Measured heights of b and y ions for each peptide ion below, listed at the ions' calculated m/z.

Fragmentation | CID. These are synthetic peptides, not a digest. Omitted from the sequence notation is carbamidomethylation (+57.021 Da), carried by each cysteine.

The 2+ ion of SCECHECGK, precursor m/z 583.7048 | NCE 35
1079.37 : 4% <y8>
1020.30 : 19% <b8>
963.28 : 28% <b7>
919.34 : 62% <y7>
803.24 : 73% <b6>
790.30 : 92% <y6>
674.20 : 75% <b5>
630.27 : 79% <y5>
540.19 : 100% <y8²⁺>
537.14 : 33% <b4>
493.21 : 69% <y4>
482.14 : 12% <b7²⁺>
402.13 : 7% <b6²⁺>
395.65 : 6% <y6²⁺>
377.11 : 13% <b3>
364.16 : 86% <y3>
248.07 : 27% <b2>
204.13 : 24% <y2>

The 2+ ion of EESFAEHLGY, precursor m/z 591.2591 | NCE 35
1052.47 : 1% <y9>
1000.44 : 7% <b9>
943.42 : 5% <b8>
923.43 : 26% <y8>
836.39 : 15% <y7>
830.33 : 4% <b7>
693.27 : 4% <b6>
689.33 : 100% <y6>
618.29 : 56% <y5>
564.23 : 5% <b5>
526.74 : 1% <y9²⁺>
500.72 : 7% <b9²⁺>
493.19 : 2% <b4>
489.25 : 44% <y4>
472.21 : 1% <b8²⁺>
462.22 : 23% <y8²⁺>
418.70 : 6% <y7²⁺>
352.19 : 9% <y3>
346.12 : 2% <b3>
345.17 : 1% <y6²⁺>
259.09 : 8% <b2>
239.10 : 15% <y2>
182.08 : 15% <y1>

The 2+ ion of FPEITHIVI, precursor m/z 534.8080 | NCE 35
937.51 : 10% <b8>
921.54 : 2% <y8>
838.45 : 31% <b7>
824.49 : 11% <y7>
725.36 : 19% <b6>
695.45 : 3% <y6>
588.30 : 1% <b5>
582.36 : 3% <y5>
487.26 : 2% <b4>
481.31 : 2% <y4>
469.26 : 100% <b8²⁺>
461.27 : 25% <y8²⁺>
419.73 : 59% <b7²⁺>
412.75 : 1% <y7²⁺>
374.17 : 2% <b3>
363.18 : 5% <b6²⁺>
348.23 : 1% <y6²⁺>
344.25 : 1% <y3>
245.13 : 4% <b2>
241.16 : 1% <y4²⁺>
231.17 : 10% <y2>

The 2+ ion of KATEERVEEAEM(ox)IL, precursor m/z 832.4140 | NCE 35
1535.73 : 3% <y13>
1532.73 : 1% <b13>
1464.69 : 3% <y12>
1419.64 : 2% <b12>
1363.64 : 1% <y11>
1272.61 : 13% <b11>
1234.60 : 4% <y10>
1143.56 : 11% <b10>
1105.56 : 3% <y9>
1072.53 : 14% <b9>
949.45 : 1% <y8>
943.48 : 14% <b8>
850.39 : 1% <y7>
814.44 : 9% <b7>
768.37 : 4% <y13²⁺>
766.87 : 100% <b13²⁺>
732.85 : 1% <y12²⁺>
721.34 : 8% <y6>
715.37 : 3% <b6>
710.32 : 71% <b12²⁺>
682.32 : 1% <y11²⁺>
636.81 : 9% <b11²⁺>
617.80 : 1% <y10²⁺>
592.30 : 2% <y5>
572.29 : 3% <b10²⁺>
559.27 : 1% <b5>
553.28 : 1% <y9²⁺>
536.77 : 1% <b9²⁺>
521.26 : 1% <y4>
472.25 : 1% <b8²⁺>
430.23 : 2% <b4>
392.22 : 2% <y3>
301.19 : 1% <b3>
245.19 : 1% <y2>

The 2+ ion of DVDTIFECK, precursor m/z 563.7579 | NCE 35
1011.48 : 1% <y8>
980.40 : 5% <b8>
912.41 : 93% <y7>
820.37 : 6% <b7>
797.39 : 22% <y6>
696.34 : 25% <y5>
691.33 : 15% <b6>
583.25 : 100% <y4>
544.26 : 37% <b5>
506.24 : 1% <y8²⁺>
456.71 : 6% <y7²⁺>
436.19 : 20% <y3>
431.18 : 21% <b4>
399.20 : 1% <y6²⁺>
348.67 : 1% <y5²⁺>
330.13 : 10% <b3>
307.14 : 11% <y2>
292.13 : 1% <y4²⁺>
215.10 : 21% <b2>